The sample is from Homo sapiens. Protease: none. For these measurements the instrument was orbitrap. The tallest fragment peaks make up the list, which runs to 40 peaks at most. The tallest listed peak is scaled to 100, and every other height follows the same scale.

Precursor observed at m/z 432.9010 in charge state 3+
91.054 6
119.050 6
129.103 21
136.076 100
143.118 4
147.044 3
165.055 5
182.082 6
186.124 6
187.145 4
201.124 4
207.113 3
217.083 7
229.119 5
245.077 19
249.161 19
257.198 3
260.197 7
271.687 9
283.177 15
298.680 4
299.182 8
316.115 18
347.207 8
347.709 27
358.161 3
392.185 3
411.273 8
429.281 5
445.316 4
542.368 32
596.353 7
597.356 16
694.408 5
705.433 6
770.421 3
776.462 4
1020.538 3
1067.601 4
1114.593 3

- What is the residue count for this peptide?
  Residue count: 11.

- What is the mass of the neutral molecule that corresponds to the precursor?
  Neutral mass: 1295.681 Da; formula: (m/z − 1.00728) × 3.

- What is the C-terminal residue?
  Residue: leucine or isoleucine (L/I).

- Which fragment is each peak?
  136.076 immonium Y, 186.124 internal GK, 201.124 internal LD-CO, 217.083 internal DE-CO, 229.119 internal LD, 245.077 internal DE, 249.161 a2, 257.198 internal KK, 260.197 y2, 271.687 y5^2, 283.177 internal PGK, 316.115 internal DEA, 358.161 internal LDE, 392.185 b3, 411.273 internal PGKK, 445.316 y4, 542.368 y5, 705.433 y6, 776.462 y7, 1020.538 y9

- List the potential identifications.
  - YLDEAYPGKKL (prob. 99%)

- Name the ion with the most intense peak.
  You are looking at immonium Y at m/z 136.076, which corresponds to the immonium ion of tyrosine.

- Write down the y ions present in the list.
  y2, y4, y5, y6, y7 and y9.

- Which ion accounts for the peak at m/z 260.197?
  m/z 260.197 is labelled y2, which refers to the last 2 residues (KL), charge 1+.